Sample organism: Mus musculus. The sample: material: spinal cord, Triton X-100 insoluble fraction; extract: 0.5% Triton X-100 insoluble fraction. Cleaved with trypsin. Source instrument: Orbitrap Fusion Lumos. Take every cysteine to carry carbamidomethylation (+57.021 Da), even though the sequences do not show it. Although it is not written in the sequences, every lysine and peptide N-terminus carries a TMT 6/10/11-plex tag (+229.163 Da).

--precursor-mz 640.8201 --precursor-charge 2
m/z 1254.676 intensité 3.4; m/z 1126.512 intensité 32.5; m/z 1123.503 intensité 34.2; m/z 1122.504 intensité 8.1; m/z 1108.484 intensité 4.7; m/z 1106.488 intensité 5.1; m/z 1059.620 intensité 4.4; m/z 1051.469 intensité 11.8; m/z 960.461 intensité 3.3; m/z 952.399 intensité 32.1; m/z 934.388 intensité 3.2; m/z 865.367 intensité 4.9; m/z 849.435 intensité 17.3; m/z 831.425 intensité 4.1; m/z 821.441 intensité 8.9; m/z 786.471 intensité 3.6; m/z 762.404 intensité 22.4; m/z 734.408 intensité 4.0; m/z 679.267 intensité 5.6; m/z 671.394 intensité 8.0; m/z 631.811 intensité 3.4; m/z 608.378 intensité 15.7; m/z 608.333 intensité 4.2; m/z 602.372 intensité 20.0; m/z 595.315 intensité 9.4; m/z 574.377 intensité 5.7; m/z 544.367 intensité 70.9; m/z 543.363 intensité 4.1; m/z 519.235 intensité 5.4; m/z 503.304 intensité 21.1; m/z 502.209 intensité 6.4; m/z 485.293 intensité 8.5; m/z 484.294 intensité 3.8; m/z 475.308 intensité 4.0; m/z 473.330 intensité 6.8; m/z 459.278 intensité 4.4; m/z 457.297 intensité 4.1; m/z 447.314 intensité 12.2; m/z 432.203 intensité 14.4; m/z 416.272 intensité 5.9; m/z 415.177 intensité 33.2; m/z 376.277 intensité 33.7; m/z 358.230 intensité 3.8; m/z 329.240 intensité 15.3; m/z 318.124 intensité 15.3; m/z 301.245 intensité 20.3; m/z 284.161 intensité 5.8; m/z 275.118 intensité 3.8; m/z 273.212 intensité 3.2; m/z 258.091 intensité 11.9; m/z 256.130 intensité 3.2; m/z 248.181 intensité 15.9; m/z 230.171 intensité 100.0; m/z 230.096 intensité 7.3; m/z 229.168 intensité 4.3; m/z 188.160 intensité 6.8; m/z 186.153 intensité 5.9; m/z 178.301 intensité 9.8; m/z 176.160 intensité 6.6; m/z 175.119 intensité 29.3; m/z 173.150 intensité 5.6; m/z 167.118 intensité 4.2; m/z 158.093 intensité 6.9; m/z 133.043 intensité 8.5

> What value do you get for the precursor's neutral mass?
M = (m/z − 1.00728) × 2 = 1279.626 Da.

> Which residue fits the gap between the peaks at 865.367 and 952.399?
Observed difference: 87.032. Matching residue: serine (S). Residue mass: 87.032.

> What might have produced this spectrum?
{"VSSVCSPCR": 0.99}

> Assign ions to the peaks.
  175.12 y1
  432.20 y3
  519.24 y4
  679.27 y5
  865.37 y7
  952.40 y8
  329.24 b1
  416.27 b2
  503.30 b3
  602.37 b4
  762.40 b5
  849.44 b6
  158.09 y1-NH3
  318.12 y2-NH3
  415.18 y3-NH3
  502.21 y4-NH3
  934.39 y8-H2O
  485.29 b3-H2O
  831.43 b6-H2O
  301.25 a1
  475.31 a3
  574.38 a4
  734.41 a5
  821.44 a6
  631.81 prec-H2O++
  133.04 imm C(cam)
  230.17 cleaved tag

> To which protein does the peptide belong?
Keratin-associated protein (Krtap13-1, Q8K198), residues 85 to 93.

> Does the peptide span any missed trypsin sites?
Missed sites: 0.